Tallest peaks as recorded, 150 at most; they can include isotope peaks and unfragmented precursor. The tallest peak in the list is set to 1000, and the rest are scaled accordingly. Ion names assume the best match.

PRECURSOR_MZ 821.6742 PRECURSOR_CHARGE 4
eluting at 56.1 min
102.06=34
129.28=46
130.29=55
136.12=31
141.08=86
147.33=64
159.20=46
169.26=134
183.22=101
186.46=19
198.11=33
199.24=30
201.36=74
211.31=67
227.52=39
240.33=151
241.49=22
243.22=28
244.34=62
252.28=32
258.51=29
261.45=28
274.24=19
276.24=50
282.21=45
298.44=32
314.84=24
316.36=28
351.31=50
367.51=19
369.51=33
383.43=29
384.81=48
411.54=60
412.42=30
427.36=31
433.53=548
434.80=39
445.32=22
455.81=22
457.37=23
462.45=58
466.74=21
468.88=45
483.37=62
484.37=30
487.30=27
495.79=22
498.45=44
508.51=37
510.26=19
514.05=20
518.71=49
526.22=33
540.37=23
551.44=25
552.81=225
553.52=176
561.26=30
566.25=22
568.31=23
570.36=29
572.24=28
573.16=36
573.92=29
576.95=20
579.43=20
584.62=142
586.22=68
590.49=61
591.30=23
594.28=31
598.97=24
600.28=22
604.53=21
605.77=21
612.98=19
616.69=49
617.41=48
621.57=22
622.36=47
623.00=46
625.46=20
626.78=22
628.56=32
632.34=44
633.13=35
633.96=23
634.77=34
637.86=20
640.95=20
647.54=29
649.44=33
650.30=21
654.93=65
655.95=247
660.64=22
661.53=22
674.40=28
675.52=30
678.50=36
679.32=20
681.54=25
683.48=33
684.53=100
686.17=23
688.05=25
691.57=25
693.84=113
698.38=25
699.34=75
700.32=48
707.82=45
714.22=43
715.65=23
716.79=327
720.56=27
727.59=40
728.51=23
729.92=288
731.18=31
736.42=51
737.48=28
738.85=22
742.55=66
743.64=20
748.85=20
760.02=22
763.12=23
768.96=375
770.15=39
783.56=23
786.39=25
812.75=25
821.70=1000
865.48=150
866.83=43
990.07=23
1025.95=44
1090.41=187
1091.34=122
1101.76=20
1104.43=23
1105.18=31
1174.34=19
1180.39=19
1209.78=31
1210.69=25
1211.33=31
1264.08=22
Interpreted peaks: 129.28 -> y1-H2O+ | 130.29 -> y1-NH3+ | 147.33 -> y1+ | 183.22 -> a2+ | 211.31 -> b2+ | 244.34 -> y2+ | 384.81 -> y8++ | 433.53 -> y9++ | 468.88 -> y10++ | 483.37 -> y5+ | 552.81 -> y12++ | 570.36 -> b5+ | 584.62 -> y6+ | 617.41 -> y13++ | 699.34 -> b6+ | 865.48 -> y9+ or y19++ | 1025.95 -> b21++ | 1090.41 -> b22++
Proposed sequence: LPEDDEPPARPPAPAGASPLAEPAAPPSTPAAPK isolated at M+1
Confidence: very low, 30%
Measured neutral mass: 3282.668 Da (M+1 peak)

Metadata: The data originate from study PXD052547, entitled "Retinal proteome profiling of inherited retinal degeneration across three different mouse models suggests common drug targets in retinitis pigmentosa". Sampled organism(s): Mus musculus. Recorded for this sample: material: retina; genotype: RhoP23H/WT heterozygous; health: retinitis pigmentosa model (autosomal dominant). Digest: trypsin. Instrument = Orbitrap Fusion Lumos; fragmentation = HCD. Low-resolution MS/MS; allow 0.5 m/z on fragment masses.